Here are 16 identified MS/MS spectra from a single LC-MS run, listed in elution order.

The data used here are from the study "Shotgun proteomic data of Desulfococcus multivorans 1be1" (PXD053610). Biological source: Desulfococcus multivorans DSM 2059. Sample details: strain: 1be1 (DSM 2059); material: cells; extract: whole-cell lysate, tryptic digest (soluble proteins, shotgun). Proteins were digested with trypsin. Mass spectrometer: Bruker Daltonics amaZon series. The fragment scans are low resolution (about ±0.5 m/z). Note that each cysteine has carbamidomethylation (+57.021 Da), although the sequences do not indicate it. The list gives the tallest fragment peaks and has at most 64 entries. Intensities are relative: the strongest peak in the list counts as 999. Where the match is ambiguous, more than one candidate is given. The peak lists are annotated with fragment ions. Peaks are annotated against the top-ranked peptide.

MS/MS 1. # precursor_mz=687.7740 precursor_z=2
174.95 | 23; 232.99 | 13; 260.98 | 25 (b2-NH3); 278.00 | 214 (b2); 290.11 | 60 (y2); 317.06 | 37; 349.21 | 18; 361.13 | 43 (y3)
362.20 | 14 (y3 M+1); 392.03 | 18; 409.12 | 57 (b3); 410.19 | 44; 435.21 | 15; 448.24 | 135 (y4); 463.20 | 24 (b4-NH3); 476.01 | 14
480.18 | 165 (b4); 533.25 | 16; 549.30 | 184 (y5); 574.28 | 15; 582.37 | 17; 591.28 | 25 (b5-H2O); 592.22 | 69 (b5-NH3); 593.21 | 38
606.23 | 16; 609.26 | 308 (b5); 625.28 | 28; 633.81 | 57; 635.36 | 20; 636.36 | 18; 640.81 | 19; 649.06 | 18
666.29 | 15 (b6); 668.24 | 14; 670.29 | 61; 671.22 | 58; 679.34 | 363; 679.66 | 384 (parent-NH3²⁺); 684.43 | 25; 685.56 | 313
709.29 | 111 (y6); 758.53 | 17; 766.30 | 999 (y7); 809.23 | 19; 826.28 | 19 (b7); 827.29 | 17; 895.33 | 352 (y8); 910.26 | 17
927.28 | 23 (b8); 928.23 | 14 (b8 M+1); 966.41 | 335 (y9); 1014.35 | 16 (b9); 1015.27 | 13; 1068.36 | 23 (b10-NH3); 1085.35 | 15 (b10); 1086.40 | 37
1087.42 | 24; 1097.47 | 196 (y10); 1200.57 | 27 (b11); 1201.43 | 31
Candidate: YNMAEGCTSADR
Est. probability: 0.99
PTMs: only the fixed ones
Monoisotopic mass: 1373.5340 Da
Error: -0.4 ppm
Intensity explained: 73%
Backbone bonds with an ion: 10 of 11
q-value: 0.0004
Source protein: NADH dehydrogenase (Ubiquinone) 24 kDa subunit (dsmv_2918, S7UZL5)
Organism: Desulfococcus multivorans
Stretches of unproven order: Y1-N2

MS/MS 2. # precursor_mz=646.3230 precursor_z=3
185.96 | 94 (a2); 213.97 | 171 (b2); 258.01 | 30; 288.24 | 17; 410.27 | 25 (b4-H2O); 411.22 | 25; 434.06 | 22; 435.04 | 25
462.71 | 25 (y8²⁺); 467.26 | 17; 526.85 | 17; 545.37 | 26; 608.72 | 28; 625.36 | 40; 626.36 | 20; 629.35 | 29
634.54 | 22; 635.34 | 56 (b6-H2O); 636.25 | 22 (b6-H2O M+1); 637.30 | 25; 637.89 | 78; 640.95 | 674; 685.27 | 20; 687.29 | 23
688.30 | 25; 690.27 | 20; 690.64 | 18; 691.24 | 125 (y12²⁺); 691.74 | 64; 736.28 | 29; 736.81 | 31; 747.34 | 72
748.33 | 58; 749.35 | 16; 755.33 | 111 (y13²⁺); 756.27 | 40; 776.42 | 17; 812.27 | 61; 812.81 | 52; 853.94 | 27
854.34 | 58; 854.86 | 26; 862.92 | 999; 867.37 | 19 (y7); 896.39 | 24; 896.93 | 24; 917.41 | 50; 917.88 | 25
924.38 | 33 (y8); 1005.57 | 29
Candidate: NVTLKPCSIGNQGTCCK
Est. probability: 0.99
PTMs: only the fixed ones
Monoisotopic mass: 1935.8965 Da
Error: +26.1 ppm
Intensity explained: 19%
Backbone bonds with an ion: 5 of 16
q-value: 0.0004
Source protein: Carbon monoxide dehydrogenase (dsmv_0559, S7UPC9)
Organism: Desulfococcus multivorans
Stretches of unproven order: N1-V2, T3-L4, P6-I9, N11-K17

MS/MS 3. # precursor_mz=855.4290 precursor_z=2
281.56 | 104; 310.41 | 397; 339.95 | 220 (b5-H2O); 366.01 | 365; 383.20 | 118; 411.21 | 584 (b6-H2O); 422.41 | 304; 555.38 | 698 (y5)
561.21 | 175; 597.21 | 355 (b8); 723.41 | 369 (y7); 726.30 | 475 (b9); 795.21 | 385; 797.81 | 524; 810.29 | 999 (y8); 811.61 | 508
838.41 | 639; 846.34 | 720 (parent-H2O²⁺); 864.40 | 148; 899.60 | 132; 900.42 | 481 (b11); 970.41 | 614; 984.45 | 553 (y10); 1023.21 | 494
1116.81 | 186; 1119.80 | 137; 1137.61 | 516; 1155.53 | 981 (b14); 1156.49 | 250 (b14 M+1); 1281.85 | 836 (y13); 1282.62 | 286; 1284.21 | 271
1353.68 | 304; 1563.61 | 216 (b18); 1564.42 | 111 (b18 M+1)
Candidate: GSAAAAPAESSSPAPPTLK
Est. probability: 0.90
PTMs: none
Monoisotopic mass: 1708.8632 Da
Error: -11.5 ppm
Intensity explained: 54%
Backbone bonds with an ion: 7 of 18
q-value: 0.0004
Source protein: Polysaccharide lyase (dsmv_0716, S7TGT4)
Organism: Desulfococcus multivorans
Stretches of unproven order: G1-A6, P7-A8, P13-A14, P15-L18

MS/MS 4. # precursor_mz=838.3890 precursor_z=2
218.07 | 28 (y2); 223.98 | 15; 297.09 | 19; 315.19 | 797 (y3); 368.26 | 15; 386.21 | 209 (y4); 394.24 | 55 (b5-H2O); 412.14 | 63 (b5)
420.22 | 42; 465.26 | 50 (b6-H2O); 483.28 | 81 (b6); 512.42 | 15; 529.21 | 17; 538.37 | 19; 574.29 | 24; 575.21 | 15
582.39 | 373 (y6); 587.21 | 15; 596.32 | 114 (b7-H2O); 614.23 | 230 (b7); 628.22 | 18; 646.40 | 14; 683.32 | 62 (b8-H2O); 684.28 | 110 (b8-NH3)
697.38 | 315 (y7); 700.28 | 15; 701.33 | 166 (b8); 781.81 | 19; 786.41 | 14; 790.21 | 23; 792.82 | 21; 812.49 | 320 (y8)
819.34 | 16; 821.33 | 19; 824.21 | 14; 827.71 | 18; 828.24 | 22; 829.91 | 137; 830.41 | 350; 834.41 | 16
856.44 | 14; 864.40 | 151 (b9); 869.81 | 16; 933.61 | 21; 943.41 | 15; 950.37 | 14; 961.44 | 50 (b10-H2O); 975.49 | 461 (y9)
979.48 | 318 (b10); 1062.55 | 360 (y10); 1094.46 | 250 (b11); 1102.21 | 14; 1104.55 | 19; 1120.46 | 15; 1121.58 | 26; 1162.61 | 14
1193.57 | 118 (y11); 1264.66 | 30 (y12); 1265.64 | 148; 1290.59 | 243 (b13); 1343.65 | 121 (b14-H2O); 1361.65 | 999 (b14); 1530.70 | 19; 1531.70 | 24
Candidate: GPSAVAMSYDDPVAPAK
Est. probability: 0.98
PTMs: none
Monoisotopic mass: 1674.7923 Da
Error: -17.2 ppm
Intensity explained: 83%
Backbone bonds with an ion: 10 of 16
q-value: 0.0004
Source protein: Large ribosomal subunit protein uL10 (rplJ, S7T5Z4)
Organism: Desulfococcus multivorans
Stretches of unproven order: G1-V5, P12-V13, A16-K17

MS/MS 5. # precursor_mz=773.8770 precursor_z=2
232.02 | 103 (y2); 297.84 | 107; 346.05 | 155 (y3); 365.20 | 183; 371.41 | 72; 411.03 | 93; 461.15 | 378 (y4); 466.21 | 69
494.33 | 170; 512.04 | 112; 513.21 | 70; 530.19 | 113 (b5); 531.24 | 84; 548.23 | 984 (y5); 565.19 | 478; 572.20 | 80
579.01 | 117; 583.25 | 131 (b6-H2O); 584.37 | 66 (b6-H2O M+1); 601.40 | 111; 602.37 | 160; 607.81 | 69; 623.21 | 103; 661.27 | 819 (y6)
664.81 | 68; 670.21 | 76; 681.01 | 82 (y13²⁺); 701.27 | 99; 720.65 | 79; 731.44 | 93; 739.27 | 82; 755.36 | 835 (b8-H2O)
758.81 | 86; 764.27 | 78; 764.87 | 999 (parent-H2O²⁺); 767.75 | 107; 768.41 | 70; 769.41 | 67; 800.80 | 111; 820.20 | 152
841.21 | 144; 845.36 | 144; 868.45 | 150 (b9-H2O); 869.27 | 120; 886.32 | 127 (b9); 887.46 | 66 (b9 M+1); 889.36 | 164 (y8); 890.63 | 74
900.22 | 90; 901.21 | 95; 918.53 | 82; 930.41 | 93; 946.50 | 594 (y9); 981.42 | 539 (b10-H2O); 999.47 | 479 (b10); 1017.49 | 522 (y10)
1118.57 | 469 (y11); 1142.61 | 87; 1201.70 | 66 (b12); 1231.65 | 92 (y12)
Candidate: EGEITAGDIISDNGR
Est. probability: 0.99
PTMs: none
Monoisotopic mass: 1545.7271 Da
Error: +8.0 ppm
Intensity explained: 66%
Backbone bonds with an ion: 11 of 14
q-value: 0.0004
Source protein: DNA-directed RNA polymerase subunit alpha (rpoA, S7T9I8)
Organism: Desulfococcus multivorans
Stretches of unproven order: E1-G2, D8-I9, G14-R15

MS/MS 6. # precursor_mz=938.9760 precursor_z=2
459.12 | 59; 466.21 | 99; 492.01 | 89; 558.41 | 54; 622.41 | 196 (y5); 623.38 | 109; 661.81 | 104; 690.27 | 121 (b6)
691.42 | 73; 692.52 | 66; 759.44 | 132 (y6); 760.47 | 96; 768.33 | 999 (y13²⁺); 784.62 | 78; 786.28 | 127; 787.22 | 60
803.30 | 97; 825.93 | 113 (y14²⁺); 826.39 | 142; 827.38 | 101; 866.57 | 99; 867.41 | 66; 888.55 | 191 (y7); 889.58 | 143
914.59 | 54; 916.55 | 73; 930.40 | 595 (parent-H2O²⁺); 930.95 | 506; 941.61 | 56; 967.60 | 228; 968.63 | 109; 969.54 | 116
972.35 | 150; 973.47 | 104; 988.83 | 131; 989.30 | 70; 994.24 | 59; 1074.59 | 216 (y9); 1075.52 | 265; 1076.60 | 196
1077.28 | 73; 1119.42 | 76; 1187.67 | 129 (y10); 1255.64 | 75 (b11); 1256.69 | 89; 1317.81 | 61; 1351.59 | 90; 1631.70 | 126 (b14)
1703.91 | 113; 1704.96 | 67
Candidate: ILDANYIGEEHYNVAR
Est. probability: 0.99
PTMs: none
Monoisotopic mass: 1875.9115 Da
Error: +13.8 ppm
Intensity explained: 40%
Backbone bonds with an ion: 8 of 15
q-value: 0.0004
Source protein: ATP synthase subunit beta (atpD, S7TQ28)
Organism: Desulfococcus multivorans
Stretches of unproven order: A4-Y6, G8-E9, Y12-V14, A15-R16

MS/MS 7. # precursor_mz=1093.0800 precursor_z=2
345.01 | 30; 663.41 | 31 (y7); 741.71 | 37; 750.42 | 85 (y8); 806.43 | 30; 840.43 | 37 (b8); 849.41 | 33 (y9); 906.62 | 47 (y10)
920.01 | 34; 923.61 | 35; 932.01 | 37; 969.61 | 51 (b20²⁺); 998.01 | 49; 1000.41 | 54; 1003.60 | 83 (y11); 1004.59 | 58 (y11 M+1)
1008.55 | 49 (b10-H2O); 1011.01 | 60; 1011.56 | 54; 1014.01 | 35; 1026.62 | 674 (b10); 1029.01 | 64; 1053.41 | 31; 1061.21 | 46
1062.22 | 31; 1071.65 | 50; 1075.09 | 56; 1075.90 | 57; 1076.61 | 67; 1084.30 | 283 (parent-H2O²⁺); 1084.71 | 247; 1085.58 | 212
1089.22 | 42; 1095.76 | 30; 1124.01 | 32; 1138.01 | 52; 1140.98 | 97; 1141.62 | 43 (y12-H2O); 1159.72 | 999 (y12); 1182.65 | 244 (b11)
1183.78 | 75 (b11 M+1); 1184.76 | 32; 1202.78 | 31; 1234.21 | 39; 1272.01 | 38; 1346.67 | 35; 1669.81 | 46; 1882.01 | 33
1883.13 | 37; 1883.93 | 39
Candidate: GQSLILVEADRPGVSATSVGTK
Est. probability: 0.90
PTMs: none
Monoisotopic mass: 2184.1750 Da
Error: -13.5 ppm
Intensity explained: 60%
Backbone bonds with an ion: 8 of 21
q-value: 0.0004
Source protein: Acyl-CoA dehydrogenase domain-containing protein (dsmv_0664, S7UPL1)
Organism: Desulfococcus multivorans
Stretches of unproven order: G1-E8, A9-D10, A16-G20, T21-K22

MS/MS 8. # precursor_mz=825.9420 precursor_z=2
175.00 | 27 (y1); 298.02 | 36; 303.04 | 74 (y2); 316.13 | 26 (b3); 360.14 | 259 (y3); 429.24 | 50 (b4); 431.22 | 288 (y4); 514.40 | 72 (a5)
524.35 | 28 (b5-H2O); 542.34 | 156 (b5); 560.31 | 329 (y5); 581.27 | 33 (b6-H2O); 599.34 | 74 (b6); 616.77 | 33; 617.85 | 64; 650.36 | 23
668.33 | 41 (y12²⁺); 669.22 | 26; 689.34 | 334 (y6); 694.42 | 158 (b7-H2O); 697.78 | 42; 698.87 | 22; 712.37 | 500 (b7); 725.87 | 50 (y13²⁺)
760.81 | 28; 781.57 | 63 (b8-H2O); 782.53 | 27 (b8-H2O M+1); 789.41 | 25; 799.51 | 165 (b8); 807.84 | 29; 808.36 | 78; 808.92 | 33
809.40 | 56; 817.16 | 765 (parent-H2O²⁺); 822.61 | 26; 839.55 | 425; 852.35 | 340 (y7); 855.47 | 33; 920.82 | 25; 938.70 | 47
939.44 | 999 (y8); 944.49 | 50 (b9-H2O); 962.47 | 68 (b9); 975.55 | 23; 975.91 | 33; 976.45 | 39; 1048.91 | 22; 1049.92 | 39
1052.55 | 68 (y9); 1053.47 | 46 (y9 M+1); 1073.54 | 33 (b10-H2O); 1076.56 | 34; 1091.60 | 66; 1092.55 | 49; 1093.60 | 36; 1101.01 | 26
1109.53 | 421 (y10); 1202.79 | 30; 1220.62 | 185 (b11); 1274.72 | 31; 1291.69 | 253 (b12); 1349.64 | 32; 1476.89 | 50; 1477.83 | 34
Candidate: LSDLLGLSYEEAGQR
Est. probability: 0.99
PTMs: none
Monoisotopic mass: 1649.8261 Da
Error: +26.3 ppm
Intensity explained: 79%
Backbone bonds with an ion: 13 of 14
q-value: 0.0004
Source protein: UPF0251 protein dsmv_3770 (dsmv_3770, S7VDR5)
Organism: Desulfococcus multivorans
Stretches of unproven order: L1-S2

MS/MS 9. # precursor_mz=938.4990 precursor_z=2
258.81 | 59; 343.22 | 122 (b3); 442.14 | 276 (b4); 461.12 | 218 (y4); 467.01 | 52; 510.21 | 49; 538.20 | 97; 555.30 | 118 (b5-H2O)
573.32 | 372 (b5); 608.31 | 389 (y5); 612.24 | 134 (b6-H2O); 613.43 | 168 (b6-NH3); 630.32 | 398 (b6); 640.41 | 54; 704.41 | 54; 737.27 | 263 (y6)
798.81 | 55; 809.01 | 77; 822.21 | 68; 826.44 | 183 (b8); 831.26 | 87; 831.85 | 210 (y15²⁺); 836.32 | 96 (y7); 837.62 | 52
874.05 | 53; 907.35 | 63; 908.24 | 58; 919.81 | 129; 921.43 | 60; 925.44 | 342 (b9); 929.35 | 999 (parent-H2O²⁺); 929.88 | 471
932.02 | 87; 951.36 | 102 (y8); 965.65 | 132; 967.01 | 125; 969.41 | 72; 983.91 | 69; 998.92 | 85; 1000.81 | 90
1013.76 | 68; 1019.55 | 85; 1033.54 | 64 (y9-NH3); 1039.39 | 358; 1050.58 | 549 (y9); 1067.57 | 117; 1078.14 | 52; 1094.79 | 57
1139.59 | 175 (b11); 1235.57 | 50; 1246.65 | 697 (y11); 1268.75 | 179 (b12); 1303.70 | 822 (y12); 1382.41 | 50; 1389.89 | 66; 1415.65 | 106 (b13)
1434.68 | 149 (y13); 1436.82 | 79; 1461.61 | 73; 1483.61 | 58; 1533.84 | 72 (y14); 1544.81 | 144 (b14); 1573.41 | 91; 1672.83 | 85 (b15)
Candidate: ITQVMGPVVDVEFEQGK
Est. probability: 0.99
PTMs: none
Monoisotopic mass: 1874.9448 Da
Error: +20.6 ppm
Intensity explained: 69%
Backbone bonds with an ion: 13 of 16
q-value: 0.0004
Source protein: ATP synthase subunit beta (atpD, S7TQ28)
Organism: Desulfococcus multivorans
Stretches of unproven order: I1-T2, P7-V8, G16-K17

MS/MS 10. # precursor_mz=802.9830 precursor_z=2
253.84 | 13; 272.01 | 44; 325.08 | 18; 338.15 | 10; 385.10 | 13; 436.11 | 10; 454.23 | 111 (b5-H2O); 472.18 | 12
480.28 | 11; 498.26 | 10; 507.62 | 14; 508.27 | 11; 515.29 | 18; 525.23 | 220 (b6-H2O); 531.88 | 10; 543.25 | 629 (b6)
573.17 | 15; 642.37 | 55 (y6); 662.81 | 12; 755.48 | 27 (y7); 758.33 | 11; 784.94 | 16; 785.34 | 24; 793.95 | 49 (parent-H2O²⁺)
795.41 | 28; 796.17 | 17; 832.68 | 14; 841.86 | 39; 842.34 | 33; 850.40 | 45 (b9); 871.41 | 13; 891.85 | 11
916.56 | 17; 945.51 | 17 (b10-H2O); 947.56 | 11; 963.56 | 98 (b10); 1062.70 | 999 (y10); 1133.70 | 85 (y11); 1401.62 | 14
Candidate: LAEASAPPILPVEIGK
Est. probability: 0.90
PTMs: none
Monoisotopic mass: 1603.9185 Da
Error: +20.5 ppm
Intensity explained: 83%
Backbone bonds with an ion: 4 of 15
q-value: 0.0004
Source protein: CO dehydrogenase/acetyl-CoA synthase delta subunit, TIM barrel (dsmv_0561, S7TGG6)
Organism: Desulfococcus multivorans
Stretches of unproven order: L1-S5, P7-I9, P11-K16

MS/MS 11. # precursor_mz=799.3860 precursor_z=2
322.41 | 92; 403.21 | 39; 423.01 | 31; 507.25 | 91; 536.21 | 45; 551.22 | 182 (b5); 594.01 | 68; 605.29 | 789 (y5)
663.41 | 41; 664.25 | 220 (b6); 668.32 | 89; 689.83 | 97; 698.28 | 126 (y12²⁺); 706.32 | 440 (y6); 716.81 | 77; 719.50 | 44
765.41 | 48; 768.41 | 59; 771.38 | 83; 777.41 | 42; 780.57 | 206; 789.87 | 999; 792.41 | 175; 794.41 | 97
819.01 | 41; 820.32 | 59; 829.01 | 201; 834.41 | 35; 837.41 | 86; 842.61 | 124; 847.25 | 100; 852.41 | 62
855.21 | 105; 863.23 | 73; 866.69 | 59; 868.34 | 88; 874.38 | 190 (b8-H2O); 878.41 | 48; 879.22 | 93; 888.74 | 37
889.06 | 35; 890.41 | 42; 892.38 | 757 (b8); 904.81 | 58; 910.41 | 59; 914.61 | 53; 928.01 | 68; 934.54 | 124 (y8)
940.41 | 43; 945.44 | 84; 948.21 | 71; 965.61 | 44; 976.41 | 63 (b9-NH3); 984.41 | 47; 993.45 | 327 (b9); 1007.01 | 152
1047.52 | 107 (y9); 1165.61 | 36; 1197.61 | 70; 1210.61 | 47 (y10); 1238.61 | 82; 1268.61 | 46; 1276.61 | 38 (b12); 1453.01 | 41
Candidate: AMQGYIDITPADFR
Est. probability: 0.99
PTMs: none
Monoisotopic mass: 1596.7606 Da
Error: -2.0 ppm
Intensity explained: 42%
Backbone bonds with an ion: 7 of 13
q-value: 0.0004
Source protein: CBS domain containing membrane protein (dsmv_1930, S7TX64)
Organism: Desulfococcus multivorans
Stretches of unproven order: A1-M2, Q3-G4, D7-I8, P10-D12, F13-R14

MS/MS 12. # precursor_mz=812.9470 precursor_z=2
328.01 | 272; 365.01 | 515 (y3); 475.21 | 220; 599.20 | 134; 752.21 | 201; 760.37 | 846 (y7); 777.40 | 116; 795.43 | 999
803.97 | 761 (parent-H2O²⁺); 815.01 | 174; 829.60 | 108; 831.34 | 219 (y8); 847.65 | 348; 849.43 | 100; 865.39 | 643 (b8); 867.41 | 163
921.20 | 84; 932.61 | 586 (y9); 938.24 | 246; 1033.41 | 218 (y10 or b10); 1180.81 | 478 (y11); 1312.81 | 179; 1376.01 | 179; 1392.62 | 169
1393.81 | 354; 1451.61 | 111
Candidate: VLTMFTTAPANIMSK
Est. probability: 0.90
PTMs: none
Monoisotopic mass: 1623.8364 Da
Error: +26.5 ppm
Intensity explained: 51%
Backbone bonds with an ion: 5 of 14
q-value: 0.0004
Source protein: Extracellular solute-binding protein, family 7 (dsmv_0451, S7TQ02)
Organism: Desulfococcus multivorans
Stretches of unproven order: V1-M4, F5-T6, P9-I12, M13-K15

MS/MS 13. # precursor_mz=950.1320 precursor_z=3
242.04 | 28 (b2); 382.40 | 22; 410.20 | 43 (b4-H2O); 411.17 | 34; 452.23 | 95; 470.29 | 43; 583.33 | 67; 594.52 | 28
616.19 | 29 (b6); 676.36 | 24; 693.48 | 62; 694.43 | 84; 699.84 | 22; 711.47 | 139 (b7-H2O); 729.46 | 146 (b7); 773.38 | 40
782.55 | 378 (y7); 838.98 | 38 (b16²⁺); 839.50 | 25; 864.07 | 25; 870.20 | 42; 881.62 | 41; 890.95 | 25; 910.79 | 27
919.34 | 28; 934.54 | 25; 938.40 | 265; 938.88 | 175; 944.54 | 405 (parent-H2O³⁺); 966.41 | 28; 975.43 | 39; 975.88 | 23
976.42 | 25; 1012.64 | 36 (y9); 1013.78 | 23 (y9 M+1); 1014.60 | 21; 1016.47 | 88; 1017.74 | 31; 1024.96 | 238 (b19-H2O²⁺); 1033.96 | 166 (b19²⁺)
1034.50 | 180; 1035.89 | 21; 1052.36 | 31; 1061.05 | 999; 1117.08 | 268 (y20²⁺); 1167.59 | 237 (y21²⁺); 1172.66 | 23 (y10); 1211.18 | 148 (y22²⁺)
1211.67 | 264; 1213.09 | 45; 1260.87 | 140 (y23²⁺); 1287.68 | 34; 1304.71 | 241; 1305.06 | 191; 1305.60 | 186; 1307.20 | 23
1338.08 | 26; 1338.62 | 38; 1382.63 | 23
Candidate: IQSVSTIPNEEHVQGGCMVPVNLLAR
Est. probability: 0.90
PTMs: only the fixed ones
Monoisotopic mass: 2847.4371 Da
Error: -22.1 ppm
Intensity explained: 40%
Backbone bonds with an ion: 9 of 25
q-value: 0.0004
Source protein: Dinitrogenase iron-molybdenum cofactor biosynthesis protein (dsmv_1349, S7VFT2)
Organism: Desulfococcus multivorans
Stretches of unproven order: I1-Q2, P8-G16, M18-V19, P20-R26

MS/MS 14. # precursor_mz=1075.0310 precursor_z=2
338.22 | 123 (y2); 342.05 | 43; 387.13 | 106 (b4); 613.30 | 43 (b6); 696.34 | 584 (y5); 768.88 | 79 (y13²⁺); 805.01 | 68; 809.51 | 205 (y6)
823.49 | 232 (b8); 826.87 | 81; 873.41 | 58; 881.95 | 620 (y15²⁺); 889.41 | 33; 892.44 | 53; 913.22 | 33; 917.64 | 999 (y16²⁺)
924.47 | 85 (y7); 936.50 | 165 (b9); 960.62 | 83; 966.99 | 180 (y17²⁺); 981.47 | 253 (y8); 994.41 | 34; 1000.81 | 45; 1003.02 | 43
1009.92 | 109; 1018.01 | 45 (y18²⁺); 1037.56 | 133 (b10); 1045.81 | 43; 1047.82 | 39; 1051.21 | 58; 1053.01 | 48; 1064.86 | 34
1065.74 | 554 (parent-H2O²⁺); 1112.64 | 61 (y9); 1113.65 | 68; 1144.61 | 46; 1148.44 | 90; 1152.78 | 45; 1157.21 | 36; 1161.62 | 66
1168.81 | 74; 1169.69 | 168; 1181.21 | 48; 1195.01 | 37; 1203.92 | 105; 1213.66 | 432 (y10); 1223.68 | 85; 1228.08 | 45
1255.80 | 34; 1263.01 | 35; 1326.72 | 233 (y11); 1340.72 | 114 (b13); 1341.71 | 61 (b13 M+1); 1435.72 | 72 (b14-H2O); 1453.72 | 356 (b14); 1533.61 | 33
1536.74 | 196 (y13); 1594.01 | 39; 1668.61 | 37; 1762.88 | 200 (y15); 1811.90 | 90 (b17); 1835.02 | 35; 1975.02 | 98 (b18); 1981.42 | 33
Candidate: DTVAPEPILTMGDLPNFYR
Est. probability: 0.99
PTMs: none
Monoisotopic mass: 2148.0561 Da
Error: -4.0 ppm
Intensity explained: 75%
Backbone bonds with an ion: 14 of 18
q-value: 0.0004
Source protein: Coenzyme A transferase (dsmv_2388, S7TTS3)
Organism: Desulfococcus multivorans
Stretches of unproven order: P5-E6, P7-I8, P15-F17

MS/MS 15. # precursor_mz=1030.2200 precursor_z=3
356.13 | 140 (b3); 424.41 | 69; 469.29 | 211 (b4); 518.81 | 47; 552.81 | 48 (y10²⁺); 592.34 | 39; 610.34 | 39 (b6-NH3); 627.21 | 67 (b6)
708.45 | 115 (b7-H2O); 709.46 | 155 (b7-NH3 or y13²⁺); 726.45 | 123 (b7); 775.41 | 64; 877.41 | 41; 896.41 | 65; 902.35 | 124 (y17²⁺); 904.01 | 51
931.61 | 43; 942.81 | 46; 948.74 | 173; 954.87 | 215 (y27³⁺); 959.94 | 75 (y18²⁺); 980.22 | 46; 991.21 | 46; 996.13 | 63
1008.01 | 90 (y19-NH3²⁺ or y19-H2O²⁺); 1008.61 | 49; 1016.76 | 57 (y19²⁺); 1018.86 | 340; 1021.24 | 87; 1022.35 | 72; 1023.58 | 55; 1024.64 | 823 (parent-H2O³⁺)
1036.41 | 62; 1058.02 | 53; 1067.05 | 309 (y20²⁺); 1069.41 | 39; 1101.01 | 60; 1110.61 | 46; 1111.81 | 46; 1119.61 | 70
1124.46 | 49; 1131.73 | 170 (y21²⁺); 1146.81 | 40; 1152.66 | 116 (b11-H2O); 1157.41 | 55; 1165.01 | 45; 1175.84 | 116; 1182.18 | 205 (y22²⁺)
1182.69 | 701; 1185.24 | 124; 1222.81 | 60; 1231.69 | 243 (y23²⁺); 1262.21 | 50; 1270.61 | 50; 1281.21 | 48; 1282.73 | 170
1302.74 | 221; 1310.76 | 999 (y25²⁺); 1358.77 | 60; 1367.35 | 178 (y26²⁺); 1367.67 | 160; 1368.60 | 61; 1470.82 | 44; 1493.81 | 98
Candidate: LNQIGTVTETLDAIAMANQAGYTTVISHR
Est. probability: 0.90
PTMs: none
Monoisotopic mass: 3087.5659 Da
Error: +23.4 ppm
Intensity explained: 53%
Backbone bonds with an ion: 11 of 28
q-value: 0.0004
Source protein: Enolase (eno, S7TZR4)
Organism: Desulfococcus multivorans
Stretches of unproven order: L1-N2, G5-T6, A13-Q19, A20-R29

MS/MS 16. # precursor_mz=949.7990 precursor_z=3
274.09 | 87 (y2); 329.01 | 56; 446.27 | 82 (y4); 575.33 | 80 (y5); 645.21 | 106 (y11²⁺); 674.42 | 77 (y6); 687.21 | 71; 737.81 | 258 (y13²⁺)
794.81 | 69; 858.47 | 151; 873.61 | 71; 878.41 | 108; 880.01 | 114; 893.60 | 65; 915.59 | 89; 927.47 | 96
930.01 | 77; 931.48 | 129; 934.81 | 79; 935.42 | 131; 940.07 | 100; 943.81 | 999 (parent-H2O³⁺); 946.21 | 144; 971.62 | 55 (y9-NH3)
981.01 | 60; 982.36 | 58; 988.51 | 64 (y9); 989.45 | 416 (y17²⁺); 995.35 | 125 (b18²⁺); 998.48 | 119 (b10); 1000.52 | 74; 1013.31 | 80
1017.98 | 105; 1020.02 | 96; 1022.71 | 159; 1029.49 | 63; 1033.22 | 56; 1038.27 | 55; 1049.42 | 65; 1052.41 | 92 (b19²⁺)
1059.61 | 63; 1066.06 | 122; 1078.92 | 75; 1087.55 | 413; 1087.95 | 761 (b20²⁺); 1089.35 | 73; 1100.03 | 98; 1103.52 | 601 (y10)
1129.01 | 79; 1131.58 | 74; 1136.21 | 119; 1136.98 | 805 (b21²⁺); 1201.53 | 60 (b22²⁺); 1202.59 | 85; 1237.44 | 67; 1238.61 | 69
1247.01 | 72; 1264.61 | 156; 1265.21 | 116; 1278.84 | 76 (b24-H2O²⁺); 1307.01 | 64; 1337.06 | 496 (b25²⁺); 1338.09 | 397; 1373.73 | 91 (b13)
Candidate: DGAIVEDGLQYVINAWDENAVETAVR
Est. probability: 0.99
PTMs: none
Monoisotopic mass: 2846.3723 Da
Error: +1.0 ppm
Intensity explained: 54%
Backbone bonds with an ion: 13 of 25
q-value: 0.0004
Source protein: Electron transfer flavoprotein alpha/beta-subunit (dsmv_2378, S7TTR5)
Organism: Desulfococcus multivorans
Stretches of unproven order: D1-L9, Y11-I13, N14-A15, T23-A24